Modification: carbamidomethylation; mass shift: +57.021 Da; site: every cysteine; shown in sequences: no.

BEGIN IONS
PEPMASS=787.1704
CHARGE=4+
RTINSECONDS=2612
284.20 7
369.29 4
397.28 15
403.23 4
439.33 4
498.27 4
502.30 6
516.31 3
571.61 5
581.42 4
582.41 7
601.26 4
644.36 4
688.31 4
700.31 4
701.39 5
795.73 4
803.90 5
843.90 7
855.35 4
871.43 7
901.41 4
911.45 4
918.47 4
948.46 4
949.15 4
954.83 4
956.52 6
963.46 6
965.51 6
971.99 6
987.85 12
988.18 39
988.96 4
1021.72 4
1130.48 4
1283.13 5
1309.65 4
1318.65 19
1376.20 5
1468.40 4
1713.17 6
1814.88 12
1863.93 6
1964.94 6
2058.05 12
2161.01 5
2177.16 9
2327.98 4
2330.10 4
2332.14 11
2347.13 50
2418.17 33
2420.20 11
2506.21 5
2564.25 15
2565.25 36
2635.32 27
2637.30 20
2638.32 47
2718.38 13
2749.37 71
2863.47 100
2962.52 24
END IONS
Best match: ALVLIAFAQYLQQCPFEDHVKLVNEVT - fair
Precursor neutral mass: 3144.652 Da
Annotation: 843.90 is y14++, 1814.88 is y15+, 2347.13 is y19+, 2418.17 is y20+, 2565.25 is y21+, 1283.13 is y21++, 1318.65 is y22++, 2749.37 is y23+, 954.83 is y24+++, 987.85 is y25+++, 284.20 is b3+, 397.28 is b4+, 963.46 is y16-NH3++, 2330.10 is y19-NH3+, 1309.65 is y22-H2O++, 369.29 is a4+, 403.23 is internal-IAFA, 439.33 is internal-LVLI, 988.18 is y25+++ isotope

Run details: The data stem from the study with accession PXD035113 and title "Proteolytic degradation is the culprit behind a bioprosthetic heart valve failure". The biological source of the sample is Homo sapiens. The peptides result from digestion with trypsin. Acquisition was done on maXis.